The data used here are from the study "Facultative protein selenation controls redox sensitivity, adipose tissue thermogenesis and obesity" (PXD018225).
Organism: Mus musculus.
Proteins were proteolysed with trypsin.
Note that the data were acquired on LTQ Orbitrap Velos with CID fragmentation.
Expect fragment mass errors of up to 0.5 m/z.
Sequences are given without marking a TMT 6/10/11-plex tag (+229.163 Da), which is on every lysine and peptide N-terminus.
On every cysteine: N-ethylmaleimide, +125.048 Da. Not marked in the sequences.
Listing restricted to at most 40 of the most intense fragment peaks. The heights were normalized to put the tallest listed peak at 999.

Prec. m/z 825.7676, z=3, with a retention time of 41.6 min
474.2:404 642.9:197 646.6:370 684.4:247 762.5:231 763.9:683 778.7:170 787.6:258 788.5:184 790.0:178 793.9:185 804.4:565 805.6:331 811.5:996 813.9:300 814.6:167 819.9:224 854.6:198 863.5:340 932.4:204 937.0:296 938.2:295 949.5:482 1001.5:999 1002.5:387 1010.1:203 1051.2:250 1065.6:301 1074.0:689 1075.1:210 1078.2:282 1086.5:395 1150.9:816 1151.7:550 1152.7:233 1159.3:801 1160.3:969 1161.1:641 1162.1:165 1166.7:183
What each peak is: {"474.2": "y4", "949.5": "y8", "1010.1": "y17++", "1074.0": "y18++ +Q", "684.4": "b4", "642.9": "b9++", "763.9": "b11++ +LE", "863.5": "b13++ +QA", "937.0": "b14++ +F", "1001.5": "b15++ +E", "1051.2": "b16++ +V", "1086.5": "b17++ +A", "1150.9": "b18++ +E", "932.4": "y8-NH3", "854.6": "b13-H2O++", "819.9": "prec-H2O+++"}
Putative IDs:
1. VQVQSNRENLEQAFEVAER (very strong)
Modified residues: only the fixed ones
Molecular formula: C102[13C]4H172N31[15N]O36
Calculated mass: 2474.2717 Da
Error: +3.8 ppm
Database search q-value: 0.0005
Measured neutral mass: 2474.281 Da
Residues the ladder does not order: V3-Q4, S5-N9, L10-E11, Q12-A13